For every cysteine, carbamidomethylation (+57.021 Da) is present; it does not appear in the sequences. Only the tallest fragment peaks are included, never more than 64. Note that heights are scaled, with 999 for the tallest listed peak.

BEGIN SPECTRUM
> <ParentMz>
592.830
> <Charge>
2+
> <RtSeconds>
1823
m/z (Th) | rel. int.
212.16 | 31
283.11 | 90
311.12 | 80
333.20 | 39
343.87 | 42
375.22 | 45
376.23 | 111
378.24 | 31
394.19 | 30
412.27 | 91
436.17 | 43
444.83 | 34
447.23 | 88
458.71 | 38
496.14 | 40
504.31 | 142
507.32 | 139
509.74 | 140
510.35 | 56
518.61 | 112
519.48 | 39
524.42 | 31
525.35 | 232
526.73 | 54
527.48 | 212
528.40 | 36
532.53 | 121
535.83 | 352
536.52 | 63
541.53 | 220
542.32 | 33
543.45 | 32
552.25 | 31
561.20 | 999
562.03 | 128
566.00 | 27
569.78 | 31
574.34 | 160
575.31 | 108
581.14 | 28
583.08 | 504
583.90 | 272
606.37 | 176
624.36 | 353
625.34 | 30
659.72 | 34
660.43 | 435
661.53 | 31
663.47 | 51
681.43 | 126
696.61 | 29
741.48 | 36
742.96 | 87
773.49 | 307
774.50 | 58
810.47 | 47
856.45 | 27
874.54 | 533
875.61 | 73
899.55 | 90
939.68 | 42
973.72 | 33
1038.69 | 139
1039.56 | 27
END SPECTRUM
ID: GGPVTLVGQ(deam)EVK
Estimated confidence: firm, 99%
Elemental formula: C52H89N13O18
Theoretical neutral mass: 1183.6449 Da
Explained intensity: 60%
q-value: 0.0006
What each peak is: 212.16 (b(3)) | 311.12 (b(4)) | 375.22 (y(3)) | 394.19 (b(5)-H2O) | 412.27 (b(5)) | 504.31 (y(4)) | 507.32 (b(6)-H2O) | 525.35 (b(6)) | 535.83 (y(10)^2+) | 561.20 (y(5)) | 562.03 (y(5) isotope) | 606.37 (b(7)-H2O) | 624.36 (b(7)) | 625.34 (b(7) isotope) | 660.43 (y(6)) | 661.53 (y(6) isotope) | 663.47 (b(8)-H2O) | 681.43 (b(8)) | 773.49 (y(7)) | 774.50 (y(7) isotope) | 810.47 (b(9)) | 856.45 (y(8)-H2O) | 874.54 (y(8)) | 875.61 (y(8) isotope) | 973.72 (y(9)) | 1038.69 (b(11)) | 1039.56 (b(11) isotope)

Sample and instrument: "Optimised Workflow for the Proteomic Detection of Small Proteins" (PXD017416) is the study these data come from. The sample derives from Bacillus subtilis subsp. subtilis str. 168. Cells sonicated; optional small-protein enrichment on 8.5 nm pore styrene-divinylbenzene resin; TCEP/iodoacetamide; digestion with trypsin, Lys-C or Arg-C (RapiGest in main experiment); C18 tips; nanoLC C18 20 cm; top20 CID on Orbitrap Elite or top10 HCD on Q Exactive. The sample: strain: 168 trp+; material: cells (intracellular proteins); extract: Lys-C digest; method: LTQ Orbitrap Elite, CID. Digestion: trypsin. The fragments were produced by CID. Fragment masses are of low resolution, good to about 0.5 m/z.